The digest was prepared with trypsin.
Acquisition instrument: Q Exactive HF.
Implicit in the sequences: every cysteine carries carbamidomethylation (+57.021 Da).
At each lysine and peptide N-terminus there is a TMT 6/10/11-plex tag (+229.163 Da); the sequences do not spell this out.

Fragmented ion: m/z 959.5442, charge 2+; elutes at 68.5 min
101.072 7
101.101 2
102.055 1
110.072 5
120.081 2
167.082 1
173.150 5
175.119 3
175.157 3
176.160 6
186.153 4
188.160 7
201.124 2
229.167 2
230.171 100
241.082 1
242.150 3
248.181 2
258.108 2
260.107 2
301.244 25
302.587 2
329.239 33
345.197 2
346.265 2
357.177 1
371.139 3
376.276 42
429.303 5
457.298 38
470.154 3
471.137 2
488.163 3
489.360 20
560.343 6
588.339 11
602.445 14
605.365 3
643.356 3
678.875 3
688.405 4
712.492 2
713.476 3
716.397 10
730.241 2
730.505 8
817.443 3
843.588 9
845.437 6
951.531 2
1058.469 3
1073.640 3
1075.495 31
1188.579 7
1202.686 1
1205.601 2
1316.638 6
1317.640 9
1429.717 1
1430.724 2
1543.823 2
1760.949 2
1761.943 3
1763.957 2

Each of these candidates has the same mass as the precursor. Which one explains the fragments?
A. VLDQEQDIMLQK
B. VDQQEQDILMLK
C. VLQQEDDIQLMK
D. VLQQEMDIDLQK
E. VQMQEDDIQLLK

Candidate E. Number of matched b and y ions: 2 for A, 4 for B, 2 for C, 2 for D and 16 for E.

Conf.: 99%
Fragment assignments: 101.072 Imm-Q | 102.055 Imm-E | 230.171 tag ion | 242.150 int. IQ | 258.108 int. QE | 260.107 int. QM | 301.244 a_1 | 329.239 b_1 | 357.177 int. DIQ | 376.276 y_1 | 429.303 a_2 | 457.298 b_2 | 488.163 int. QEDD | 489.360 y_2 | 560.343 a_3 | 588.339 b_3 | 602.445 y_3 | 688.405 a_4 | 712.492 y_4-H2O | 713.476 y_4-NH3 | 716.397 b_4 | 730.505 y_4 | 817.443 a_5 | 843.588 y_5 | 845.437 b_5 | 1058.469 b_7-NH3 | 1073.640 y_7 | 1075.495 b_7 | 1188.579 b_8 | 1202.686 y_8 | 1316.638 b_9 | 1317.640 b_9 iso1 | 1429.717 b_10